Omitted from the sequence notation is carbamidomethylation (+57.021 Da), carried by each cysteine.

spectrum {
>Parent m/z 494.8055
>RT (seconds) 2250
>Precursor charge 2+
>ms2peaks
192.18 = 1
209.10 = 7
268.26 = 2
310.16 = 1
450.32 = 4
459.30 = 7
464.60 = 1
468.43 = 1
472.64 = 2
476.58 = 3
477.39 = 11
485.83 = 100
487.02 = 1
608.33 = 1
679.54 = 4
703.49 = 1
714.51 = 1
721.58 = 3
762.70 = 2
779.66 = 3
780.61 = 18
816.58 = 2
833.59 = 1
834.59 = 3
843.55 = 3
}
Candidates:
1. AHTNIALIK[Label:13C(6)15N(2)] (very high, 99%)
Modified residues: a heavy SILAC label on K9
Chemical formula: C38[13C]6H77N11[15N]2O12
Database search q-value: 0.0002
Neutral mass: 987.596 Da
Residues whose order the peaks leave open: N4-A6
Identified fragments:
| m/z | ion |
|---|---|
| 268.26 | y2 |
| 679.54 | y6 |
| 780.61 | y7 |
| 459.30 | y8++ |
| 209.10 | b2 |
| 608.33 | b6 |
| 721.58 | b7 |
| 834.59 | b8 |
| 762.70 | y7-H2O |
| 450.32 | y8-H2O++ |
| 703.49 | b7-H2O |
| 816.58 | b8-H2O |
| 485.83 | prec-H2O++ |

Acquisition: Sample from Staphylococcus aureus subsp. aureus str. Newman. Peptides were produced with trypsin as the protease. The fragmentation method was CID. Low-resolution MS/MS; allow 0.5 m/z on fragment masses.